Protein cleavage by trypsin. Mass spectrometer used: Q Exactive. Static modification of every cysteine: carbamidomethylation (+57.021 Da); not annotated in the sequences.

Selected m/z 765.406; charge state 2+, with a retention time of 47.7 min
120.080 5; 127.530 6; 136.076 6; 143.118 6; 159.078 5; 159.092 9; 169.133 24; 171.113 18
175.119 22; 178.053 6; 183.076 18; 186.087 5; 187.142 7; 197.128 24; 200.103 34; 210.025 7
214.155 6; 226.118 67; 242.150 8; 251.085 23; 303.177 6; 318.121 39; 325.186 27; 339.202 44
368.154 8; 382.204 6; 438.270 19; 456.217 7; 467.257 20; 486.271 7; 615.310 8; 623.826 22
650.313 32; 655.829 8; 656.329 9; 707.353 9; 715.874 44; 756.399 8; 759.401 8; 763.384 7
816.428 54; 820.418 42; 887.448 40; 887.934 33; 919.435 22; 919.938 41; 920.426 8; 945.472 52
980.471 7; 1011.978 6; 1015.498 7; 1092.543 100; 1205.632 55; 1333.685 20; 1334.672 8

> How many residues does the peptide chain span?
Residue count: 13.

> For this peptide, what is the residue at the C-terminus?
The residue is arginine (R).

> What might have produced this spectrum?
1. VPQIFEGTNQIQR - high

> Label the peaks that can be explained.
imm. F (120.080), internal GT (159.078), a2 (169.133), y1 (175.119), b2 (197.128), internal QI-28 (214.155), internal PQ (226.118), internal QI (242.150), y2 (303.177), b3 (325.186), internal PQI (339.202), b4 (438.270), internal PQIF (486.271), internal PQIFE (615.310), y12-17^2 (707.353), y12^2 (715.874), precursor-18^2 (756.399), y6 (759.401), y7 (816.428), y8 (945.472), y9 (1092.543), y10 (1205.632), y11 (1333.685)

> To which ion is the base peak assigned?
Peak m/z 1092.543 -> y9: the last 9 residues (FEGTNQIQR), charge 1+.